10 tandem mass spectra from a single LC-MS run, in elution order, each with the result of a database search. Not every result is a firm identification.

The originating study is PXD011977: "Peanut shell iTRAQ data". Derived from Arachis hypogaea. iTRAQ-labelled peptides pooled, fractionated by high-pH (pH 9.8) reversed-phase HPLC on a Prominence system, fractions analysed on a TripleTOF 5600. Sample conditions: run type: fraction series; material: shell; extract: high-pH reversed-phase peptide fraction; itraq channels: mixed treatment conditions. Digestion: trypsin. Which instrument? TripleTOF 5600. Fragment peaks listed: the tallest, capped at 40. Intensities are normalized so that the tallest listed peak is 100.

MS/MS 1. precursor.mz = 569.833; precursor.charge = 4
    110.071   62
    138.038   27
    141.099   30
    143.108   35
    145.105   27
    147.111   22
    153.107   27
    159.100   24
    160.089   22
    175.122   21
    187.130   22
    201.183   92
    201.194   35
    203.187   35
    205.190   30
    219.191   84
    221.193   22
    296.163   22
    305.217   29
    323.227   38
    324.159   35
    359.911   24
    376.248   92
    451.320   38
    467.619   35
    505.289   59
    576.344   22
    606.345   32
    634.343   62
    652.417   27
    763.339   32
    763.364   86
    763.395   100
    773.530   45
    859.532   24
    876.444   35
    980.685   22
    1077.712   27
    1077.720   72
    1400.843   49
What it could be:
- (+304.21)-AEEELPPEPPK(+304.21)K(+304.21) (confident)
Fragment annotation: y1+ 451.320 | y3+ 980.685 | y4+ 1077.720 | y4+++ 359.911 | y6++ 652.417 | b1+ 376.248 | b2+ 505.289 | b3+ 634.343 | b4+ 763.364 | b5+ 876.444 | a3+ 606.345

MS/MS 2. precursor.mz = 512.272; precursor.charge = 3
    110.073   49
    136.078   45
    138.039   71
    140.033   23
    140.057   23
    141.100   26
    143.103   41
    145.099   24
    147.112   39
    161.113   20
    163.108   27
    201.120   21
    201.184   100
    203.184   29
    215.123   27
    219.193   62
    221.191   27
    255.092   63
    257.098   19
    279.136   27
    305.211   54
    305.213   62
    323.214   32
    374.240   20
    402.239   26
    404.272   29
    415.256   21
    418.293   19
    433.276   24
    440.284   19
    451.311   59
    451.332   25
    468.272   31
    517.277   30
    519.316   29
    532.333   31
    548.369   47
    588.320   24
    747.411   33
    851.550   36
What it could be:
- (+304.21)-VDIDEAADVAGR (fairly confident)
Fragment annotation: y4+ 402.239 | y5+ 517.277 | y6+ 588.320 | b2+ 519.316 | b4+ 747.411 | tag ion 305.213

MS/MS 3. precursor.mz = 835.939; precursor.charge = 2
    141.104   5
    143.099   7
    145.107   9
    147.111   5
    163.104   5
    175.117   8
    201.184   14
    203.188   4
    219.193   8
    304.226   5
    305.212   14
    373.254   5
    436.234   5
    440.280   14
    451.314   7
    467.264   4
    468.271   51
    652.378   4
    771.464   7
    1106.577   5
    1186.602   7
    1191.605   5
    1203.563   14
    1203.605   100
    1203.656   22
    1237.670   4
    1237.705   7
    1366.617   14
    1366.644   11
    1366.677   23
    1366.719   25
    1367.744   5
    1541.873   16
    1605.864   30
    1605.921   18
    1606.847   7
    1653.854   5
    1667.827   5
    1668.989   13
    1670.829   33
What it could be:
- (+304.21)-YPSLNVQENFR (fairly confident)
Fragment annotation: y1+ 175.117 | y3+ 436.234 | y9+ 1106.577 | y10+ 1203.605 | b1+ 468.271 | y10-NH3+ 1186.602 | a1+ 440.280 | tag ion 305.212

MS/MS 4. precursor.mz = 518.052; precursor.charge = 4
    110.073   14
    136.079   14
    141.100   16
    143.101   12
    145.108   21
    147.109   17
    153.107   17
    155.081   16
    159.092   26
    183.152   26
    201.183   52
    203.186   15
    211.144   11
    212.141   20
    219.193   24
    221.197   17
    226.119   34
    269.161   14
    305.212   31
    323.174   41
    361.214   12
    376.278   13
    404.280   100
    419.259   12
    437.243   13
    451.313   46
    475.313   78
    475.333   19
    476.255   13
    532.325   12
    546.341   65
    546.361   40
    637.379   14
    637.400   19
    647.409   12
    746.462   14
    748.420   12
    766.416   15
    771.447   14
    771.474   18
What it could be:
- (+304.21)-VAAPAGPPQPLEWK(+304.21) (fairly confident)
Fragment annotation: y1+ 451.313 | y2+ 637.400 | b1+ 404.280 | b2+ 475.313 | b3+ 546.361 | b6+ 771.474 | y3-H2O+ 748.420 | PAG internal 226.119 | PPQ internal 323.174 | imm. W 159.092 | tag ion 305.212

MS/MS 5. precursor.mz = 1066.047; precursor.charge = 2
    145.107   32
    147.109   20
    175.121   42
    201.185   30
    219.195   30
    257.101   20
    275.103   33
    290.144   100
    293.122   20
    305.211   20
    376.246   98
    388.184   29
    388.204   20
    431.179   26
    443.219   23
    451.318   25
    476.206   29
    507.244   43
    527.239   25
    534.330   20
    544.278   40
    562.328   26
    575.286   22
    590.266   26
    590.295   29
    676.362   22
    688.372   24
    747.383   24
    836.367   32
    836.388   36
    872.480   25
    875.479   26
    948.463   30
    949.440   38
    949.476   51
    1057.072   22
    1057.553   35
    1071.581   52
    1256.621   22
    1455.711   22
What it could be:
- (+304.21)-AWNAQNAGAAAILVADDR (confident)
Fragment annotation: y1+ 175.121 | y2+ 290.144 | y4+ 476.206 | y5+ 575.286 | y6+ 688.372 | y8+ 872.480 | y11+ 1071.581 | b1+ 376.246 | b2+ 562.328 | b3+ 676.362 | b5+ 875.479 | a2+ 534.330 | precursor-H2O++ 1057.072 | precursor-NH3++ 1057.553 | tag ion 305.211

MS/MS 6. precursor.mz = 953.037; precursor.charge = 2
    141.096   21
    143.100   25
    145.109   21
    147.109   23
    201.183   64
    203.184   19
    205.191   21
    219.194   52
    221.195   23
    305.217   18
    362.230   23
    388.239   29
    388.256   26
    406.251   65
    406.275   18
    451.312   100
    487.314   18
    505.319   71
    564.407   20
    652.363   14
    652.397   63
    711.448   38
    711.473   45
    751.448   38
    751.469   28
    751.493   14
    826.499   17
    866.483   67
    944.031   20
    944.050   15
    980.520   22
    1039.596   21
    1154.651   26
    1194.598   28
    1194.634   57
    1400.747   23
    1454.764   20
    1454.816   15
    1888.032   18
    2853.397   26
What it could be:
- (+304.21)-TVFVDNVDFLK(+304.21) (confident)
Fragment annotation: y1+ 451.312 | y2+ 564.407 | y3+ 711.473 | y4+ 826.499 | y6+ 1039.596 | y7+ 1154.651 | y9+ 1400.747 | b1+ 406.251 | b2+ 505.319 | b3+ 652.397 | b4+ 751.469 | b5+ 866.483 | b6+ 980.520 | b8+ 1194.634 | b10+ 1454.764 | b2-H2O+ 487.314 | precursor-H2O++ 944.050

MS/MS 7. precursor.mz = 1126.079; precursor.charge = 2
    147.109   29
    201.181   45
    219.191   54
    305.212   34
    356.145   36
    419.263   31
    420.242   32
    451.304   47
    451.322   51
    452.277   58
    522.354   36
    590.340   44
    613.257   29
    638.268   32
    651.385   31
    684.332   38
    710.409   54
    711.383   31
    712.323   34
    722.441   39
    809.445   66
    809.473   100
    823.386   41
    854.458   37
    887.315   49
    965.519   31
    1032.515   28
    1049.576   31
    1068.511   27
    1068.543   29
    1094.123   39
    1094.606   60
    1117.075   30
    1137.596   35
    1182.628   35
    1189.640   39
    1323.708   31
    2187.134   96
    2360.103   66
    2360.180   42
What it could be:
- (+304.21)-FSSVEVDLAAMM(+15.99)AQK(+304.21) (tentative)
- (+304.21)-FSSVEVDLAAM(+15.99)MAQK(+304.21) (doubtful)
The doubt is over which residue is modified.
Fragment annotation, taking the likeliest candidate: y1+ 451.322 | b1+ 452.277 | b5+ 854.458 | b7+ 1068.543 | b10+ 1323.708 | precursor-H2O++ 1117.075 | tag ion 305.212

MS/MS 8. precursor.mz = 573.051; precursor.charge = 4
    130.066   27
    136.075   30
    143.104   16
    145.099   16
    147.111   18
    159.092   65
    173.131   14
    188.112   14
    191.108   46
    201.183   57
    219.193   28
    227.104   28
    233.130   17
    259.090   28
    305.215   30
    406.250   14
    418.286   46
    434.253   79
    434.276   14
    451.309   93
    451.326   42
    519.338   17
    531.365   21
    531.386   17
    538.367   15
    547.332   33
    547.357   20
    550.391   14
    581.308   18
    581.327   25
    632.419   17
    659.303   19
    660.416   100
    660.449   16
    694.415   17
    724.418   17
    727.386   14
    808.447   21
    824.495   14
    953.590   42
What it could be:
- (+304.21)-EFINTAMSIDPEWK(+304.21) (fairly confident)
Fragment annotation: y1+ 451.326 | b1+ 434.253 | b2+ 581.327 | b3+ 694.415 | b4+ 808.447 | y7-NH3++ 581.308 | imm. W 159.092 | tag ion 305.215

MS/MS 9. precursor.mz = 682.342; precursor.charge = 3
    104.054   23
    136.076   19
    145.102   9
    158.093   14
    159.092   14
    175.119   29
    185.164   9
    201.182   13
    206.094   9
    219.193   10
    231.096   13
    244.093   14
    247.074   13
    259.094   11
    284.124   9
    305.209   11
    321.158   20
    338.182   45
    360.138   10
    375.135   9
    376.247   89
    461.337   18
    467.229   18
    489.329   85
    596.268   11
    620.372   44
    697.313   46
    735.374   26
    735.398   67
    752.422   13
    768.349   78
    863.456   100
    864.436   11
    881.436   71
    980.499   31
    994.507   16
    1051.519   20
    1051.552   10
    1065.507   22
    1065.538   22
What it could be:
- (+304.21)-ALMDQMAVIATEEYR (confident)
Fragment annotation: y1+ 175.119 | y2+ 338.182 | y3+ 467.229 | y4+ 596.268 | y5+ 697.313 | y6+ 768.349 | y7+ 881.436 | y8+ 980.499 | y9+ 1051.552 | b1+ 376.247 | b2+ 489.329 | b3+ 620.372 | b4+ 735.398 | b5+ 863.456 | b6+ 994.507 | b7+ 1065.538 | y1-NH3+ 158.093 | y2-NH3+ 321.158 | a2+ 461.337 | TE internal 231.096 | DQ internal 244.093 | MD internal 247.074 | EE internal 259.094 | TEE internal 360.138 | MDQ internal 375.135 | imm. M 104.054 | imm. Y 136.076

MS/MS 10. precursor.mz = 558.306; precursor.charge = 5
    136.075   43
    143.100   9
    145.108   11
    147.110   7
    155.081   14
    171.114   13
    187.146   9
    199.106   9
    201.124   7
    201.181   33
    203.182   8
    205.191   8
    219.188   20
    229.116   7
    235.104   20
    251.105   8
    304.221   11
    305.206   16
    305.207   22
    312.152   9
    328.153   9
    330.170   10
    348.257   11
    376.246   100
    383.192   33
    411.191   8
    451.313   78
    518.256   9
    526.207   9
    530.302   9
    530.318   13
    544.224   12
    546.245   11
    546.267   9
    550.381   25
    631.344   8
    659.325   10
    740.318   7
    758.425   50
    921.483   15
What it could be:
- (+304.21)-APGLDYIPTETDLTIDFAVK(+304.21) (fairly confident)
Fragment annotation: y1+ 451.313 | y2+ 550.381 | b1+ 376.246 | b3+ 530.318 | b5+ 758.425 | b6+ 921.483 | PG internal 155.081 | PT internal 199.106 | LD internal 229.116 | PGLDY internal 546.245 | imm. Y 136.075 | tag ion 305.207